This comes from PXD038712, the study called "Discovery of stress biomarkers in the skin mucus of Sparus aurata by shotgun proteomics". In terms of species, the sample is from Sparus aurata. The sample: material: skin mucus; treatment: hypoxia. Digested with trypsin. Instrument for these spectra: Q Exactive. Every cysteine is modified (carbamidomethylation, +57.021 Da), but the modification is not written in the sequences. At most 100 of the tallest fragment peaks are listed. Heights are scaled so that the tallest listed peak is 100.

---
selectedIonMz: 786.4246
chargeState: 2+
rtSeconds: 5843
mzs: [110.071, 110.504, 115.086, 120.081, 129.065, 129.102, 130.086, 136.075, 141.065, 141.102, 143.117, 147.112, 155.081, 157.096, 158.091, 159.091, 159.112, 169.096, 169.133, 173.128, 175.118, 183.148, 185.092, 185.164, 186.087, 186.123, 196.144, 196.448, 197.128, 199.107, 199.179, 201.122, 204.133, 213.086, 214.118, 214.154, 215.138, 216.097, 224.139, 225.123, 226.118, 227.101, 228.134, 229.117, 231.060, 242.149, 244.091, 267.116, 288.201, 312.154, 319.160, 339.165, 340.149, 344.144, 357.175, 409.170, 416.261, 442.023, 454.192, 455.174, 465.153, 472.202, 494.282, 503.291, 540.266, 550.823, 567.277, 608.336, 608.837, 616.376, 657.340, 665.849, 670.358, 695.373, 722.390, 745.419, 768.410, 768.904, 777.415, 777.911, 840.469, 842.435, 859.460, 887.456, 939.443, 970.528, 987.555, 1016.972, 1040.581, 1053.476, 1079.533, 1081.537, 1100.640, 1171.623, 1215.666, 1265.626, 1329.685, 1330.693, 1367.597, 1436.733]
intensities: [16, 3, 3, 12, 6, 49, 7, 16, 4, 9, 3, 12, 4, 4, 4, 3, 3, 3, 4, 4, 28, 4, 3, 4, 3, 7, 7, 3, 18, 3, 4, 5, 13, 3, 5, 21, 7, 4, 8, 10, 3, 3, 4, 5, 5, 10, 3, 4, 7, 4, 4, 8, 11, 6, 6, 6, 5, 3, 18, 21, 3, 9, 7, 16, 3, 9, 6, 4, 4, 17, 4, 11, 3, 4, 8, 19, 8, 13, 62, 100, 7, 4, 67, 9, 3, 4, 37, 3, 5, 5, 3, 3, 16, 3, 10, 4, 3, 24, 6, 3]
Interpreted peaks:
175.118 y1 +R
288.201 y2 +L
416.261 y3 +Q
503.291 y4 +S
616.376 y5 +L
745.419 y6 +E
859.460 y7 +N
987.555 y8 +K
494.282 y8++
1100.640 y9 +L
550.823 y9++
1215.666 y10 +D
608.336 y10++
1330.693 y11 +D
665.849 y11++
722.390 y12++ +L
242.149 b2 +QL
357.175 b3 +D
472.202 b4 +D
158.091 y1-NH3
842.435 y7-NH3
970.528 y8-NH3
657.340 y11-NH3++
224.139 b2-H2O
225.123 b2-NH3
339.165 b3-H2O
340.149 b3-NH3
454.192 b4-H2O
455.174 b4-NH3
567.277 b5-H2O
695.373 b6-H2O
939.443 b8-NH3
214.154 a2
777.415 prec-H2O++
777.911 prec-NH3++
173.128 LS-CO internal
201.122 LS internal
216.097 SQ internal
229.117 LD internal
231.060 DD internal
244.091 NE internal
344.144 LDD internal
608.837 y10++ isotope
Interpretation: QLDDLKNELSQLR (prob. 0.99)
Modifications: none
Theoretical neutral mass: 1570.8315 Da
Error: +2.0 ppm
Share of listed intensity explained: 64%
Source protein: Large ribosomal subunit protein uL29 (RPL35, A0A671U4S3)
Residues: 20-32
Protein's organism: Sparus aurata
Precursor neutral mass: 1570.835 Da
Order not shown by the fragments: none